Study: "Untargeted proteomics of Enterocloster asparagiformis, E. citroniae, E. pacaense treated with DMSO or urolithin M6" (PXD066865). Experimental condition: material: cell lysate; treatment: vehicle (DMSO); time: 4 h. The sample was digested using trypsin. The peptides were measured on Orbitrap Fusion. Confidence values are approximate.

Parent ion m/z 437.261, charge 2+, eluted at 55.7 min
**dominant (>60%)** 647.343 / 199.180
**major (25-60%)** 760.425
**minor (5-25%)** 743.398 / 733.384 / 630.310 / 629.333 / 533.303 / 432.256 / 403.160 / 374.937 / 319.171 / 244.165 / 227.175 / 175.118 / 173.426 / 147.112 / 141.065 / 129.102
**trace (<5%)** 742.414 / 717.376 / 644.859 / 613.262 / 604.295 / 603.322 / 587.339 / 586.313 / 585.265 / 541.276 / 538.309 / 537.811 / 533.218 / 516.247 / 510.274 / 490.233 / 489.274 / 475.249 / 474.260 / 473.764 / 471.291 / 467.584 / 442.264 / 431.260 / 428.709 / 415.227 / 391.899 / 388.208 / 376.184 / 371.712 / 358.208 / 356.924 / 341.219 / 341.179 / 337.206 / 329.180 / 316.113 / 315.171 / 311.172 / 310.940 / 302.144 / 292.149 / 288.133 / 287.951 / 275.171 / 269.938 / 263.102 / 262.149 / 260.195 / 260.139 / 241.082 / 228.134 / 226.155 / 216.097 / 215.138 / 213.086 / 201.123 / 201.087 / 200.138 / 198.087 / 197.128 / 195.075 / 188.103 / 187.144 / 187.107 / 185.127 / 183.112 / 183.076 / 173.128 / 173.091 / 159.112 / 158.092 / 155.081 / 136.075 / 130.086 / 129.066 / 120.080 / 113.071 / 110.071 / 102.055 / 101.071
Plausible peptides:
1) ILNTLGSR - 99%
PTMs: none | Theoretical neutral mass: 872.5080 Da | Cleavages seen: 7 of 7 | Species: Enterocloster citroniae | Measured neutral mass: 872.507 Da | Order not fixed by the main ion series: none
Ion assignments:
  158.092 y1-NH3
  175.118 y1
  187.144 int TL-CO
  188.103 int NT-CO
  197.128 int TL-H2O
  198.087 int NT-H2O
  199.180 a2
  200.138 int LN-CO
  215.138 int TL
  216.097 int NT
  227.175 b2
  228.134 int LN
  262.149 y2
  302.144 y3-NH3
  311.172 int LNT-H2O
  315.171 y6-H2O²⁺
  319.171 y3
  329.180 int LNT
  341.219 b3
  371.712 y7-H2O²⁺
  415.227 y4-NH3
  432.256 y4
  442.264 b4
  533.303 y5
  629.333 y6-H2O
  647.343 y6
  742.414 y7-H2O
  743.398 y7-NH3
  760.425 y7